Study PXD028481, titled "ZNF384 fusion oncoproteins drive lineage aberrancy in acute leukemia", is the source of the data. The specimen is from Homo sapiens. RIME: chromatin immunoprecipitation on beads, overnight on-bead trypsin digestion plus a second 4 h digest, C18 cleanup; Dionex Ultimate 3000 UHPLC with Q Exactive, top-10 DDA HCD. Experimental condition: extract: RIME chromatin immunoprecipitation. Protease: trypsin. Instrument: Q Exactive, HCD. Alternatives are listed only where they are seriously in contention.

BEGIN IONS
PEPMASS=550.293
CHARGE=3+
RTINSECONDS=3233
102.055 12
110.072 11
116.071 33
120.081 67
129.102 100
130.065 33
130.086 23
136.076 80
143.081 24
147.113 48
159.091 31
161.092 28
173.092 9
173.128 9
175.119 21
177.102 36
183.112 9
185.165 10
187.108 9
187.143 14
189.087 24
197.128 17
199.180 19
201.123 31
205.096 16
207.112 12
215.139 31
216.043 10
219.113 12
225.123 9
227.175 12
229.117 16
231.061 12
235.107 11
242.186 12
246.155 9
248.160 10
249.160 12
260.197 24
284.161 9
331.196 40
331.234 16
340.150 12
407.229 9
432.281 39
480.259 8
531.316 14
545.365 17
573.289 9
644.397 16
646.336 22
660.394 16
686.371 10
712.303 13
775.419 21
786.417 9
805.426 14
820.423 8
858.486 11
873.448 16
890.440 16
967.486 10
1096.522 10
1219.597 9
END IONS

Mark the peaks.
129.102,y(1)-H2O
130.086,y(1)-NH3
147.113,y(1)
161.092,a(2)
189.087,b(2)
242.186,y(2)-H2O
260.197,y(2)
284.161,b(3)-H2O
331.234,y(3)
432.281,y(4)
531.316,b(5)
545.365,y(5)
646.336,b(6)
660.394,y(6)
775.419,y(7)
890.440,y(8)
1219.597,y(11)

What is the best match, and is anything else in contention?
STIKTDLDDDITALK
Reliability: firm, 99%
Could also be: none found

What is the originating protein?
Parafibromin (CDC73, Q6P1J9), residues 195 to 209.

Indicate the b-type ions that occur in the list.
b2, b5 and b6.

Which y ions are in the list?
y1, y2, y3, y4, y5, y6, y7, y8 and y11.

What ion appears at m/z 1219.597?
The peak at m/z 1219.597 is the ion y(11), which here means the last 11 residues (TDLDDDITALK), charge 1+.